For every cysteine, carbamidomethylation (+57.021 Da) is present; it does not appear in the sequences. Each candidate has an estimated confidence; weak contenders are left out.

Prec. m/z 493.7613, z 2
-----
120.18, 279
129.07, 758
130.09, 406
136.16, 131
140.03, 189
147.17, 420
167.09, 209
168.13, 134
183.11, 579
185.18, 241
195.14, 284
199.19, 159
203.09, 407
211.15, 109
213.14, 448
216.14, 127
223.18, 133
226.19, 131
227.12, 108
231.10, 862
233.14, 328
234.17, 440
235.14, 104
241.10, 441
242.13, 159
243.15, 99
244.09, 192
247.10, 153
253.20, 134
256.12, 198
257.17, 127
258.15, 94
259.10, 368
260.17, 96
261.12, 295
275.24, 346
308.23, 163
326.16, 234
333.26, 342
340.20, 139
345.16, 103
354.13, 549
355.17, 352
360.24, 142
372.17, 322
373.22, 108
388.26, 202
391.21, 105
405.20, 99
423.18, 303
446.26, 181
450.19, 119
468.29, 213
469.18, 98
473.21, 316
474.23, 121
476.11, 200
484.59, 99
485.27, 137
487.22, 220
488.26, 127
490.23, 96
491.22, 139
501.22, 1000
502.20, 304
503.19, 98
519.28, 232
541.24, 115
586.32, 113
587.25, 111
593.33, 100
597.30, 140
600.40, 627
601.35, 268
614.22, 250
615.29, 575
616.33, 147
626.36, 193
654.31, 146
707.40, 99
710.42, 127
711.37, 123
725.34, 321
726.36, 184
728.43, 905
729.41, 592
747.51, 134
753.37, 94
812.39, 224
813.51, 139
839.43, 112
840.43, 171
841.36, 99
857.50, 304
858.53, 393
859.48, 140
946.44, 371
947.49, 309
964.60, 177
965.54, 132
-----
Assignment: none found
Measured neutral mass: 985.508 Da

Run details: Species sampled: Homo sapiens. Cells lysed in T-PER with sonication, FASP trypsin digestion, high-pH reversed-phase tip fractionation into six fractions; nanoLC C18 80-min gradient on Orbitrap Fusion Lumos, DDA with HCD and ion-trap MS2. Sample details: run type: fraction series; strain: HCCLM3; material: cultured cells; health: hepatocellular carcinoma; medium: DMEM with 10% fetal bovine serum; extract: whole-cell lysate tryptic peptides, high-pH reversed-phase fractionated; fraction: 3. Enzyme: trypsin. Fragmentation mode: HCD. Fragment tolerance: 0.5 m/z.